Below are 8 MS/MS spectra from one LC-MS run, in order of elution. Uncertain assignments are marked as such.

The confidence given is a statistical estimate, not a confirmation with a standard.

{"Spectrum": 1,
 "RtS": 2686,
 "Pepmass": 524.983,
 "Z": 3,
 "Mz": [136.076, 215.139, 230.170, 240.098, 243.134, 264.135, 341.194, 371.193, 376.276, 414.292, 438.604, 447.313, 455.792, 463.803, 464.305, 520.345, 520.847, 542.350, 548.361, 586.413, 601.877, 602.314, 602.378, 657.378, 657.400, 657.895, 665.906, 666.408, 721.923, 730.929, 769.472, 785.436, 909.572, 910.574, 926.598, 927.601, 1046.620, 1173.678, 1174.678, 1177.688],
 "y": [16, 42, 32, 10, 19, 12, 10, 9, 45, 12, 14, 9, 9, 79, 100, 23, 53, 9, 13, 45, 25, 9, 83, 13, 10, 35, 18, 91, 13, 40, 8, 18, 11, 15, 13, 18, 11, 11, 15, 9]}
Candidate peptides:
#1 LEQYLPSRPLK[TMT6plex] (0.99)
Bond coverage: 6 of 10
Fragment annotation:
m/z 136.076: immonium Y
m/z 215.139: a2
m/z 230.170: whole tag
m/z 243.134: b2
m/z 341.194: internal-PSR
m/z 371.193: b3
m/z 376.276: y1
m/z 463.803: y6++
m/z 520.345: y7++
m/z 586.413: y3
m/z 601.877: y8++
m/z 665.906: y9++
m/z 909.572: y6-NH3
m/z 926.598: y6

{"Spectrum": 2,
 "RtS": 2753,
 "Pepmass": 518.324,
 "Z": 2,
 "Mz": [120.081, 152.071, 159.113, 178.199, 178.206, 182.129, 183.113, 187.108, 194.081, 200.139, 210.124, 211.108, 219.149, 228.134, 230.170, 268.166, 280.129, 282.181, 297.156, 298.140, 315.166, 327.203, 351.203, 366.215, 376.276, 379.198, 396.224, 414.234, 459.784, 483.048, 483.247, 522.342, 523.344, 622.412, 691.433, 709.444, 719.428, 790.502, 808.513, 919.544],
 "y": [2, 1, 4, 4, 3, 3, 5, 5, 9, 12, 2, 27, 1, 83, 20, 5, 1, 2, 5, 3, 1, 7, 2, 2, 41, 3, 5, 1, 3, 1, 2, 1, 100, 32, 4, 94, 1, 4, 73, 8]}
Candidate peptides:
#1 VQVSVFK[TMT6plex] (0.99)
Bond coverage: 5 of 6
Fragment annotation:
m/z 120.081: immonium F
m/z 159.113: internal-VS-CO
m/z 187.108: internal-VS
m/z 200.139: a2
m/z 210.124: b2-H2O
m/z 211.108: b2-NH3
m/z 228.134: b2
m/z 230.170: whole tag
m/z 297.156: internal-QVS-H2O
m/z 315.166: internal-QVS
m/z 327.203: b3
m/z 376.276: y1
m/z 396.224: b4-H2O
m/z 414.234: b4
m/z 459.784: y6-H2O++
m/z 523.344: y2
m/z 622.412: y3
m/z 691.433: y4-H2O
m/z 709.444: y4
m/z 790.502: y5-H2O
m/z 808.513: y5
m/z 919.544: y6-NH3

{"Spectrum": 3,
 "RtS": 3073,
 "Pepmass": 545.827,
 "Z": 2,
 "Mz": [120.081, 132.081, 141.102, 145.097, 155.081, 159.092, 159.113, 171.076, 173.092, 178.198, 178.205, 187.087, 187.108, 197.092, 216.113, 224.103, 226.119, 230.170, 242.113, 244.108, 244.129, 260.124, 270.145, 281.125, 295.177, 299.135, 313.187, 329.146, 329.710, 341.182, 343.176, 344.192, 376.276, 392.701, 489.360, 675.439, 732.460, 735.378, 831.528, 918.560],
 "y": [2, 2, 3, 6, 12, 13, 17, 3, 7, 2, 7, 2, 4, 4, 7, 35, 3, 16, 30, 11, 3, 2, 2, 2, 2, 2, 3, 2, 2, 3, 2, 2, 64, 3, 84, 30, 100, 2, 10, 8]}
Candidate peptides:
#1 ATSVGWLK[TMT6plex] (0.99)
Bond coverage: 6 of 7
Fragment annotation:
m/z 145.097: a2
m/z 155.081: b2-H2O
m/z 159.092: immonium W
m/z 159.113: internal-SV-CO
m/z 173.092: b2
m/z 187.108: internal-SV
m/z 216.113: internal-GW-CO
m/z 226.119: internal-SVG-H2O
m/z 230.170: whole tag
m/z 242.113: b3-H2O
m/z 244.108: internal-GW
m/z 244.129: internal-SVG
m/z 260.124: b3
m/z 341.182: b4-H2O
m/z 343.176: internal-VGW
m/z 376.276: y1
m/z 489.360: y2
m/z 675.439: y3
m/z 732.460: y4
m/z 831.528: y5
m/z 918.560: y6

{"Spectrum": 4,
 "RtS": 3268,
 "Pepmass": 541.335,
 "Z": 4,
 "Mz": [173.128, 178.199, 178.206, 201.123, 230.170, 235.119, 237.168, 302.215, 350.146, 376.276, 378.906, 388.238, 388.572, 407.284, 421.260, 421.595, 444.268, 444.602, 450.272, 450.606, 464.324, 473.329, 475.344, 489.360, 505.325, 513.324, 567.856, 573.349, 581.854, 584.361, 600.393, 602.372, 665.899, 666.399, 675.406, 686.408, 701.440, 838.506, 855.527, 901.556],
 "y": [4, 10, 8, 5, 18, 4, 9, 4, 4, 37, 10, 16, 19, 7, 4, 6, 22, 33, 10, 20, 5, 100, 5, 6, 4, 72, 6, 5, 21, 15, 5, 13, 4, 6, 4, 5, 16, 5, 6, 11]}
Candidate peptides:
#1 [TMT6plex]-K[TMT6plex]P[Oxidation]LPDHVSIVEPK[TMT6plex] (0.65)
#2 [TMT6plex]-K[TMT6plex]PLP[Oxidation]DHVSIVEPK[TMT6plex] (0.05)
#3 other (0.30)
The doubt is over which residue is modified.
Fragment annotation (best match):
m/z 173.128: internal-SI-CO
m/z 201.123: internal-SI
m/z 230.170: whole tag
m/z 237.168: y2++
m/z 350.146: internal-PDH
m/z 376.276: y1
m/z 388.238: b6+++
m/z 388.572: b6+++ isotope
m/z 407.284: b3++
m/z 421.260: b7+++
m/z 450.272: b8+++
m/z 473.329: y2
m/z 513.324: b5++
m/z 581.854: b6++
m/z 584.361: y3-H2O
m/z 602.372: y3
m/z 665.899: b8-H2O++
m/z 666.399: b8-H2O++ isotope
m/z 701.440: y4
m/z 901.556: y6

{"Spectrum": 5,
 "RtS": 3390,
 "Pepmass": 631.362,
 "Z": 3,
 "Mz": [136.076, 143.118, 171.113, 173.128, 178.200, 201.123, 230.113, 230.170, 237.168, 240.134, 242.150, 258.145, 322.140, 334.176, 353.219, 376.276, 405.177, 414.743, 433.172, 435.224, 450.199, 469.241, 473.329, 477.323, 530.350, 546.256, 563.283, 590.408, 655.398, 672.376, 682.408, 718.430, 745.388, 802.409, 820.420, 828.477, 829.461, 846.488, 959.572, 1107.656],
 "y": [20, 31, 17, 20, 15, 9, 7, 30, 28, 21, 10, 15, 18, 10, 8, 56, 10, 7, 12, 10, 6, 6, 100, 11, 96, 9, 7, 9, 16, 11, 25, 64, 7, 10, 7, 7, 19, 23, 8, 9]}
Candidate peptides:
#1 AVSIQTGYLIQSTGPK[TMT6plex] (0.99)
Bond coverage: 9 of 15
Fragment annotation:
m/z 136.076: immonium Y
m/z 143.118: a2
m/z 171.113: b2
m/z 173.128: internal-SI-CO
m/z 201.123: internal-SI
m/z 230.113: internal-QT
m/z 230.170: whole tag
m/z 237.168: y2++
m/z 240.134: b3-H2O
m/z 242.150: internal-IQ
m/z 258.145: b3
m/z 322.140: internal-TGY
m/z 334.176: internal-GYL
m/z 353.219: b4-H2O
m/z 376.276: y1
m/z 414.743: y6-H2O++
m/z 435.224: internal-TGYL
m/z 450.199: internal-QTGY
m/z 473.329: y2
m/z 530.350: y3
m/z 718.430: y5
m/z 802.409: b8-H2O
m/z 820.420: b8
m/z 828.477: y6-H2O
m/z 829.461: y6-NH3
m/z 846.488: y6
m/z 959.572: y7

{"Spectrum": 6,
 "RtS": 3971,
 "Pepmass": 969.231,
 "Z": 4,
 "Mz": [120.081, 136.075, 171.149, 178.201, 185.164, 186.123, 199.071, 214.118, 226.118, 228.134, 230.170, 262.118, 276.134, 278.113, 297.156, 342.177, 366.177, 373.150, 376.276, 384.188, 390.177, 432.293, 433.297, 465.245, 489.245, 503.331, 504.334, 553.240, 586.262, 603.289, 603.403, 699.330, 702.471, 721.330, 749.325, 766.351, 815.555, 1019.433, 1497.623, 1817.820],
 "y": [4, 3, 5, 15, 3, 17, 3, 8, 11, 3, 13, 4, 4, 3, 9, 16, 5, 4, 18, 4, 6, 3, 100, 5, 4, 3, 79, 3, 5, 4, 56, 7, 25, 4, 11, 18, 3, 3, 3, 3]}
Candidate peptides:
#1 NVQFNYPQASVTDVTQNNFHNYFGGSEIVVAGK[TMT6plex] (0.90)
Bond coverage: 11 of 32
Fragment annotation:
m/z 120.081: immonium F
m/z 136.075: immonium Y
m/z 186.123: a2
m/z 214.118: b2
m/z 226.118: internal-PQ
m/z 228.134: internal-VQ
m/z 230.170: whole tag
m/z 262.118: internal-FN
m/z 276.134: internal-QF
m/z 278.113: internal-NY
m/z 297.156: internal-PQA
m/z 342.177: b3
m/z 376.276: y1
m/z 384.188: internal-PQAS
m/z 390.177: internal-QFN
m/z 433.297: y2
m/z 489.245: b4
m/z 504.334: y3
m/z 553.240: internal-QFNY
m/z 586.262: b5-NH3
m/z 603.289: b5
m/z 603.403: y4
m/z 702.471: y5
m/z 749.325: b6-NH3
m/z 766.351: b6
m/z 815.555: y6

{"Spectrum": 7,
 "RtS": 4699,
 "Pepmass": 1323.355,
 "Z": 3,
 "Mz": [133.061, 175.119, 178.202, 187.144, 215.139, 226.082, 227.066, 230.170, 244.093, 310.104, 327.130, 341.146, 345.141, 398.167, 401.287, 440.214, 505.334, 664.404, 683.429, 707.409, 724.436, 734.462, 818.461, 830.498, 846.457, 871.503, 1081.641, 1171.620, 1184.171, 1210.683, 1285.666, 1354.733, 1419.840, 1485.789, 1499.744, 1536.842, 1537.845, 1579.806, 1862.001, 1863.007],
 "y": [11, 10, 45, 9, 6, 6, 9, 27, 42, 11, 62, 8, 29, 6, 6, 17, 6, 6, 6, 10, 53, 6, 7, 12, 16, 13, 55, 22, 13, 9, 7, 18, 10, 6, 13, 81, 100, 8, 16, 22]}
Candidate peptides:
#1 DQTIAPSSSLFNPEDFK[TMT6plex]PLDPTQEPIFPPELLR (0.90)
Bond coverage: 10 of 32
Fragment annotation:
m/z 175.119: y1
m/z 187.144: internal-TI-CO
m/z 215.139: internal-TI
m/z 226.082: b2-H2O
m/z 227.066: b2-NH3
m/z 230.170: whole tag
m/z 244.093: b2
m/z 327.130: b3-H2O
m/z 341.146: internal-NPE
m/z 345.141: b3
m/z 401.287: y3
m/z 440.214: b4-H2O
m/z 505.334: internal-FK[TMT6plex]
m/z 683.429: internal-K[TMT6plex]PLD
m/z 707.409: y6-NH3
m/z 724.436: y6
m/z 846.457: internal-PEDFK[TMT6plex]
m/z 871.503: y7
m/z 1081.641: y9
m/z 1210.683: y10
m/z 1536.842: y13
m/z 1537.845: y13 isotope
m/z 1862.001: y16
m/z 1863.007: y16 isotope

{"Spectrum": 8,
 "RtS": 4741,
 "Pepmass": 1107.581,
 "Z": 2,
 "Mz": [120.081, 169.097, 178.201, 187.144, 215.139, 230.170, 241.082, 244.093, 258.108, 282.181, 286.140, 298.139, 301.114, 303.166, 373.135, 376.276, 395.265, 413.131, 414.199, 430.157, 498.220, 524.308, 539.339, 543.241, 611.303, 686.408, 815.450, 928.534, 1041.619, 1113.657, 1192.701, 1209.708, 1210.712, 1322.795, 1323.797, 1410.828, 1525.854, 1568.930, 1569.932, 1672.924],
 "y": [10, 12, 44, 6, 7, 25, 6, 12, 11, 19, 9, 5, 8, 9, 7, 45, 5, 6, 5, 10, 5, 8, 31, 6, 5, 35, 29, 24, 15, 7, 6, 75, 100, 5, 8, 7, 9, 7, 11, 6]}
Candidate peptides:
#1 IGDQEFDSLPALLEFYK[TMT6plex] (0.99)
Bond coverage: 11 of 16
Fragment annotation:
m/z 120.081: immonium F
m/z 169.097: internal-PA
m/z 230.170: whole tag
m/z 244.093: internal-DQ
m/z 258.108: internal-QE
m/z 282.181: internal-LPA
m/z 286.140: b3
m/z 301.114: internal-GDQ
m/z 373.135: internal-DQE
m/z 376.276: y1
m/z 395.265: internal-LPAL
m/z 414.199: b4
m/z 430.157: internal-GDQE
m/z 524.308: internal-PALLE
m/z 539.339: y2
m/z 543.241: b5
m/z 686.408: y3
m/z 815.450: y4
m/z 928.534: y5
m/z 1041.619: y6
m/z 1209.708: y8
m/z 1210.712: y8 isotope
m/z 1322.795: y9
m/z 1323.797: y9 isotope

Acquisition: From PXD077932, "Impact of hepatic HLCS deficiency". The material is from Mus musculus. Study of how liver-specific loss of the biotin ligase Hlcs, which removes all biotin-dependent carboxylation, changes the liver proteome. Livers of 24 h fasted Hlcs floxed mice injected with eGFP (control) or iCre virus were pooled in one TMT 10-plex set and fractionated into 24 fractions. Conditions of this sample: run type: fraction series; material: liver; genotype: Hlcs floxed; time: 24 h fasted; tmt mix: eGFP-injected control and iCre-injected Hlcs liver knockout; fraction: 3. Proteolytic enzyme: trypsin. Data were collected with HCD fragmentation on Orbitrap Fusion Lumos.